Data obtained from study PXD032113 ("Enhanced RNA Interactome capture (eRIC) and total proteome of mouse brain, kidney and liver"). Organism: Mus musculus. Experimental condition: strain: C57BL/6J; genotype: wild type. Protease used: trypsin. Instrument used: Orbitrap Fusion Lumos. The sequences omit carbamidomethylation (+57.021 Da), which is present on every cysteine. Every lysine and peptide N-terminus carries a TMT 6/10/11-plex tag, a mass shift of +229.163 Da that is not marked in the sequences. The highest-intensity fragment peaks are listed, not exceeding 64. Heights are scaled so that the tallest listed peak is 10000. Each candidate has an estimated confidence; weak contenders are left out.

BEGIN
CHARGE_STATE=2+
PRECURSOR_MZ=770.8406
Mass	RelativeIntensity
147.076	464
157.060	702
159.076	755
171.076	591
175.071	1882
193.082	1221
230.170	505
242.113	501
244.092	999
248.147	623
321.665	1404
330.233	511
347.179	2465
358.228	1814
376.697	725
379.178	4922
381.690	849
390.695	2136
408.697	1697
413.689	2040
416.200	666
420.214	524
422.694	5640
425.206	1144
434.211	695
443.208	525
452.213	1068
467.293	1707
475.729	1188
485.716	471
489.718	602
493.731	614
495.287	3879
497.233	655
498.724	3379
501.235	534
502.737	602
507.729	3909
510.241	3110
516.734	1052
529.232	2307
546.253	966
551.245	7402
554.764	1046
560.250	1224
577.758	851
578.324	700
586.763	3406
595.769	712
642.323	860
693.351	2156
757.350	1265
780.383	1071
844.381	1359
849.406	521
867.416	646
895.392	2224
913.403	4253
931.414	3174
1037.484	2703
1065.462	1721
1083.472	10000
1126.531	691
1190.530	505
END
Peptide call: QHM(ox)DSSTSAASSS, 99%
Chemical formula: C56[13C]4H98N17[15N]O27S; Calculated monoisotopic mass: 1539.6674 Da; Precursor error: -0.5 ppm; Share of listed intensity explained: 42%; Backbone bonds with an ion: 10 of 12; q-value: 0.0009; Taxon: Bos taurus; Measured neutral mass: 1539.667 Da; Order not shown by the fragments: A10-S11
What each peak is:
b8-H2O^2: 551.245
b6-H2O: 913.403
b7-H2O^2: 507.729
b2: 495.287
b9-H2O^2: 586.763
b6: 931.414
b4-CH4SO: 693.351
y2-H2O: 175.071
b1: 358.228
a2: 467.293
b5: 844.381
b4: 757.350
b8^2: 560.250
y2: 193.082
b5-CH4SO: 780.383
b7^2: 516.734
b3: 642.323
b9^2: 595.769
b3-CH4SO: 578.324
b9-CH4SO: 1126.531
b6-CH4SO: 867.416
a1: 330.233
whole tag: 230.170
b9: 1190.530